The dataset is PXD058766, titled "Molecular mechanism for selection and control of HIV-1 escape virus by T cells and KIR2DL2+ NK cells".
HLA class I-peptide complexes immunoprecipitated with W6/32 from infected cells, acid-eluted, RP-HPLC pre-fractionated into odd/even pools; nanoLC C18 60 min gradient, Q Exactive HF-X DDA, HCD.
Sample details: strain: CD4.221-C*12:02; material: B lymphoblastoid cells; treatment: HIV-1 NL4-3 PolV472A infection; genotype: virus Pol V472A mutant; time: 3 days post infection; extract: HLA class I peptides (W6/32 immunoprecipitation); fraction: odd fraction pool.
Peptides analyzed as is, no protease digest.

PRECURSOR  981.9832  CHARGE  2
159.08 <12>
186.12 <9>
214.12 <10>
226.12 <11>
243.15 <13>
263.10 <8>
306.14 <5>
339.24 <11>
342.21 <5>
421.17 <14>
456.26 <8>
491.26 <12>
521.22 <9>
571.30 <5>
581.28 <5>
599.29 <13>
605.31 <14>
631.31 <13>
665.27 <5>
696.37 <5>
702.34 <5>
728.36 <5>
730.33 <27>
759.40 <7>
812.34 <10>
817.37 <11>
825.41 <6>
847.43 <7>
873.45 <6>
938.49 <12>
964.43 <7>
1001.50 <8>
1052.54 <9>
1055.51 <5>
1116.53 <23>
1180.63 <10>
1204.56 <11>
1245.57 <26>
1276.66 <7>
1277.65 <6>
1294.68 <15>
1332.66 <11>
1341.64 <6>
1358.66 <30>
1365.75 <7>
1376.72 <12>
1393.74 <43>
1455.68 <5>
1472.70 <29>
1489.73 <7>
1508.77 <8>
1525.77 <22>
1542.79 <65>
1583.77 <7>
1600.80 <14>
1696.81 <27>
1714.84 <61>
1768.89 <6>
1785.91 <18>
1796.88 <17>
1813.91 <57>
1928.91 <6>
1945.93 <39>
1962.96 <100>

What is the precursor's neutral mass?
Evaluating 2 × (m/z − 1.00728) gives 1961.952 Da.

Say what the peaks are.
159.08 b2, 186.12 internal NV-CO, 214.12 internal NV, 243.15 internal KN, 263.10 internal FD, 306.14 b3, 339.24 internal PLK, 342.21 internal KNV, 421.17 b4, 456.26 internal NKNV, 491.26 y4, 605.31 y5, 631.31 b6, 696.37 internal PLKNQD, 759.40 b7, 847.43 y7, 873.45 b8, 1001.50 b9, 1116.53 b10, 1204.56 y10, 1245.57 b11, 1332.66 y11, 1341.64 b12-NH3, 1358.66 b12, 1455.68 b13-NH3, 1472.70 b13, 1525.77 y13-NH3, 1542.79 y13, 1583.77 b14-NH3, 1600.80 b14, 1696.81 b15-H2O, 1714.84 b15, 1785.91 a16, 1796.88 b16-NH3, 1813.91 b16, 1962.96 precursor

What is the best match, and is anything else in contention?
SAFDPLKNQDEINKNVM (prob. 99%)

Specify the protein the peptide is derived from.
Protein TFG (TFG, Q92734, Homo sapiens), residues 166 to 182.